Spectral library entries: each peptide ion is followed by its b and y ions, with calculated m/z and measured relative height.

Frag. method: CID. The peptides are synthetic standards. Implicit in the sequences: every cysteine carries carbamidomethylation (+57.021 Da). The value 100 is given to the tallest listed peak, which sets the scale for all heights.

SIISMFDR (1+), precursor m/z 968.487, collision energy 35
290.146 13 y2
314.207 31 b3
401.239 100 b4
437.214 34 y3
532.280 31 b5
568.255 55 y4
655.287 91 y5
679.348 16 b6
768.371 50 y6
794.375 19 b7
881.455 28 y7

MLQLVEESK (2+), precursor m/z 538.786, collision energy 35
234.145 8 y2
245.132 23 b2
296.153 2 y5^2
352.695 1 y6^2
363.187 11 y3
373.190 28 b3
416.724 21 y7^2
473.266 7 y8^2
486.274 21 b4
492.230 37 y4
585.343 21 b5
591.298 41 y5
704.383 63 y6
714.385 9 b6
832.441 100 y7
843.428 9 b7
930.460 5 b8
945.525 10 y8

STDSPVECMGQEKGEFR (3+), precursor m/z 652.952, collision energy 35
189.087 2 b2
226.119 1 y3^2
304.114 3 b3
318.677 1 y5^2
322.187 5 y2
383.198 1 y6^2
391.146 11 b4
447.227 2 y7^2
451.230 1 y3
475.738 3 y8^2
488.199 1 b5
508.251 3 y4
541.258 2 y9^2
587.267 4 b6
621.274 15 y10^2
636.346 4 y5
685.795 6 y11^2
716.310 1 b7
735.329 5 y12^2
765.389 1 y6
783.856 93 y13^2
818.335 2 b15^2
827.372 35 y14^2
876.340 12 b8
884.885 100 y15^2
893.448 1 y7
935.409 1 y16^2
950.469 1 y8
1007.381 1 b9
1064.402 1 b10
1241.540 1 y10
1321.504 1 b12

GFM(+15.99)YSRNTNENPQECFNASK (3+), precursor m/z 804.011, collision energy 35
234.145 2 y2
305.182 4 y3
352.133 2 b3
419.225 8 y4
428.187 1 y7^2
487.213 3 b8^2
492.216 1 y8^2
515.196 4 b4
540.743 100 y9^2
544.235 4 b9^2
566.293 8 y5
597.764 17 y10^2
602.228 4 b5
608.756 16 b10^2
662.285 3 y11^2
665.778 18 b11^2
714.304 6 b12^2
719.307 6 y12^2
726.324 20 y6
758.329 7 b6
769.831 11 y13^2
778.333 13 b13^2
826.852 3 y14^2
842.855 13 b14^2
855.367 17 y7
872.372 3 b7
922.870 3 b15^2
948.419 8 y16^2
973.420 5 b8
983.425 6 y8
1053.426 9 b17^2
1080.478 57 y9
1087.463 6 b9
1088.944 11 b18^2
1103.468 7 y18^2
1132.460 8 b19^2
1194.521 10 y10
1216.505 10 b10
1323.563 2 y11
1330.548 24 b11
1427.601 1 b12
1437.606 1 y12
1538.654 1 y13

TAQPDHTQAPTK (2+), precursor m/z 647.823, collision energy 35
248.160 1 y2
301.151 5 b3
323.182 1 y6^2
325.648 1 b6^2
345.213 11 y3
376.172 1 b7^2
391.711 1 y7^2
398.203 1 b4
416.250 6 y4
440.201 1 b8^2
449.225 1 y8^2
497.751 22 y9^2
513.230 1 b5
524.246 1 b10^2
544.309 8 y5
561.781 9 y10^2
597.299 4 y11^2
650.289 1 b6
751.337 2 b7
782.416 8 y7
879.396 6 b8
897.442 2 y8
950.433 16 b9
994.495 100 y9
1047.485 1 b10
1122.554 2 y10
1148.533 2 b11

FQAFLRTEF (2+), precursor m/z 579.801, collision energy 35
166.086 2 y1
276.134 47 b2
295.129 1 y2
347.171 19 b3
382.216 1 b6^2
396.177 3 y3
406.719 1 y6^2
432.740 2 b7^2
442.237 1 y7^2
494.240 7 b4
497.261 87 b8^2
506.267 4 y8^2
552.278 17 y4
607.324 5 b5
665.362 21 y5
763.425 10 b6
812.430 33 y6
864.473 5 b7
883.467 100 y7
993.515 12 b8
1011.526 1 y8

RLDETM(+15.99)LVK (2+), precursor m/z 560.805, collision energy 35
246.181 18 y2
270.192 3 b2
304.178 2 y5^2
308.158 1 b5^2
359.265 10 y3
381.676 20 b6^2
385.219 63 b3
426.213 7 y7^2
438.218 18 b7^2
482.755 1 y8^2
487.752 8 b8^2
506.301 14 y4
514.262 30 b4
607.348 20 y5
615.310 7 b5
736.391 30 y6
762.345 72 b6
851.418 15 y7
875.429 83 b7
964.502 6 y8
974.498 100 b8

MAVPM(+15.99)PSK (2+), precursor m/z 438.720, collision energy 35
147.113 1 y1
203.085 33 b2
234.145 1 y2
288.147 1 y5^2
302.153 42 b3
331.198 3 y3
337.681 12 y6^2
373.199 1 y7^2
399.206 1 b4
478.233 1 y4
546.241 2 b5
575.286 100 y5
643.294 1 b6
674.354 37 y6
730.326 3 b7
745.391 15 y7

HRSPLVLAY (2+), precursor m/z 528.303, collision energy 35
182.081 3 y1
239.630 1 b4^2
253.118 4 y2
294.167 1 b2
296.172 1 b5^2
345.706 7 b6^2
366.202 3 y3
381.199 3 b3
402.248 48 b7^2
437.767 100 b8^2
465.271 1 y4
478.252 1 b4
578.355 1 y5
591.336 2 b5
675.408 1 y6
690.405 15 b6
762.440 1 y7
803.489 9 b7
874.526 4 b8
918.541 1 y8

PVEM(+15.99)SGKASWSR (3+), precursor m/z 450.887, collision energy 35
175.119 2 y1
197.128 11 b2
262.151 3 y2
268.135 1 y4^2
303.653 3 y5^2
326.171 4 b3
367.701 3 y6^2
373.181 3 b7^2
396.212 2 y7^2
408.700 7 b8^2
439.728 18 y8^2
448.230 1 y3
473.206 1 b4
513.245 13 y9^2
535.262 16 y4
560.238 5 b5
577.767 100 y10^2
606.299 19 y5
617.260 5 b6
627.301 53 y11^2
734.394 1 y6
745.355 3 b7
791.416 1 y7
878.448 1 y8
903.424 1 b9

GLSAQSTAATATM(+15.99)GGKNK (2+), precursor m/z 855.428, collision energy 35
258.145 3 b3
261.156 7 y2
329.182 5 b4
389.251 6 y3
446.272 9 y4
457.241 16 b5
462.234 1 y9^2
503.294 24 y5
544.273 8 b6
583.795 3 y12^2
627.311 20 y13^2
645.320 6 b7
650.329 28 y6
691.341 17 y14^2
716.357 17 b8
725.354 4 b16^2
726.859 15 y15^2
751.377 52 y7
770.375 61 y16^2
782.375 7 b17^2
787.394 13 b9
822.414 98 y8
826.917 3 y17^2
888.442 9 b10
923.461 88 y9
959.479 4 b11
994.499 100 y10
1060.527 5 b12
1065.536 75 y11
1166.583 55 y12
1207.562 5 b13
1253.615 76 y13
1264.584 2 b14
1321.605 4 b15
1381.674 17 y14
1449.700 8 b16
1452.711 3 y15
1539.743 1 y16
1563.743 2 b17

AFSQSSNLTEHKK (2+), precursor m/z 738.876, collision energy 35
219.113 2 b2
275.208 6 y2
306.145 1 b3
412.267 18 y3
521.235 3 b5
522.278 11 y9^2
541.309 2 y4
586.307 5 y10^2
608.267 5 b6
629.823 100 y11^2
642.357 44 y5
665.823 20 b12^2
703.357 48 y12^2
722.310 13 b7
755.441 6 y6
835.394 9 b8
869.484 19 y7
936.442 2 b9
956.516 24 y8
1043.548 34 y9
1065.485 7 b10
1171.607 8 y10
1202.544 9 b11
1258.639 17 y11
1330.639 11 b12

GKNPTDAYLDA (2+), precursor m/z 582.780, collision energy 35
186.124 10 b2
205.082 21 y2
300.167 12 b3
307.151 1 b6^2
318.166 18 y3
397.219 1 b4
424.201 5 b8^2
480.743 15 b9^2
481.229 34 y4
498.267 18 b5
538.256 100 b10^2
552.266 16 y5
554.269 6 y10^2
613.294 21 b6
667.293 14 y6
684.331 29 b7
768.341 3 y7
847.394 54 b8
865.394 25 y8
960.479 81 b9
979.437 27 y9
1075.505 3 b10

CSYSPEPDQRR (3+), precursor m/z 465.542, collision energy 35
166.114 1 y2^2
175.119 2 y1
230.143 21 y3^2
248.070 8 b2
287.656 1 y4^2
331.220 1 y2
336.183 25 y5^2
411.133 5 b3
449.230 42 y7^2
492.746 27 y8^2
498.165 3 b4
574.278 100 y9^2
574.306 100 y4
595.218 1 b5
610.754 1 b10^2
617.794 18 y10^2
671.358 1 y5
724.261 3 b6
800.401 1 y6
821.313 1 b7
936.340 2 b8